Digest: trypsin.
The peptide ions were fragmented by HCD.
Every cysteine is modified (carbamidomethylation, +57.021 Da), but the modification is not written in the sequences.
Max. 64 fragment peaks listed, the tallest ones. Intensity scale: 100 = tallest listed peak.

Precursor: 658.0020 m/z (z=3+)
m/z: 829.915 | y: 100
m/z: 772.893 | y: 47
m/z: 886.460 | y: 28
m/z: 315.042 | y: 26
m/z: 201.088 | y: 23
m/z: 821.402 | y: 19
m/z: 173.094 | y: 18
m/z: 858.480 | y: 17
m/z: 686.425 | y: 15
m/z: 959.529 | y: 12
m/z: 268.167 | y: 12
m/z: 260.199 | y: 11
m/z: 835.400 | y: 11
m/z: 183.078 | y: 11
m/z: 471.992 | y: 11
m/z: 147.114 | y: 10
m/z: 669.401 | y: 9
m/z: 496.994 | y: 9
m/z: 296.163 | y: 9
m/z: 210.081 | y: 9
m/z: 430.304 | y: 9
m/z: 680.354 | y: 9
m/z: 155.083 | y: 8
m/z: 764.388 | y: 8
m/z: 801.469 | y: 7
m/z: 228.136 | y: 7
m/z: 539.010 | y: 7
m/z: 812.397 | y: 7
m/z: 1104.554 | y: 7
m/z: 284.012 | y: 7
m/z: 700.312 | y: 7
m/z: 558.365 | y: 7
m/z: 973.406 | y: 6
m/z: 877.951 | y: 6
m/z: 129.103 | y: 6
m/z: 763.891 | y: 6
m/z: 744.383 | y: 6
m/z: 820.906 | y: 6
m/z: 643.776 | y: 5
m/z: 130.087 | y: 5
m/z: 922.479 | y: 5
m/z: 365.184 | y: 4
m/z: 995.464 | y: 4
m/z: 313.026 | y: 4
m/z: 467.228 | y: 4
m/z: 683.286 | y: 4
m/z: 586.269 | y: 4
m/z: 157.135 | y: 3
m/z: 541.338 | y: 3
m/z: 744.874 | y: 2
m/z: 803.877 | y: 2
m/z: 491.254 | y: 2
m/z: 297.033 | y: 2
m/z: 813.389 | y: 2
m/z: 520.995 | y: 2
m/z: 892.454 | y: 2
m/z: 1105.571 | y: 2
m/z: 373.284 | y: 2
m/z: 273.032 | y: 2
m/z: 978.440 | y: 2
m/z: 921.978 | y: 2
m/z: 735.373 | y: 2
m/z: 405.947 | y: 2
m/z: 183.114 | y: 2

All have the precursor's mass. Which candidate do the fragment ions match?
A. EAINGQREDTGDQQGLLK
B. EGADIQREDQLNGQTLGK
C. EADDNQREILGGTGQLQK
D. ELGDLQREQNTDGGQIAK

EAINGQREDTGDQQGLLK, labeled A. For the b and y ions, the match counts are 16 for A, 2 for B, 5 for C and 3 for D.

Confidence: 0.99
Assigned peaks:
129.103 → y(1)-18
130.087 → y(1)-17
147.114 → y(1)
173.094 → a(2)
183.078 → b(2)-18
201.088 → b(2)
228.136 → internal-IN
260.199 → y(2)
296.163 → b(3)-18
373.284 → y(3)
430.304 → y(4)
467.228 → b(5)-18
541.338 → y(5)-17
558.365 → y(5)
586.269 → b(11)^2+
669.401 → y(6)-17
680.354 → y(12)^2+
686.425 → y(6)
735.373 → y(13)-18^2+
744.383 → y(13)^2+
763.891 → y(14)-18^2+
764.388 → y(14)-18^2+ iso1
772.893 → y(14)^2+
820.906 → y(15)-18^2+
821.402 → y(15)-17^2+
829.915 → y(15)^2+
858.480 → y(8)
877.951 → y(16)-17^2+
886.460 → y(16)^2+
921.978 → y(17)^2+
959.529 → y(9)
995.464 → b(9)-18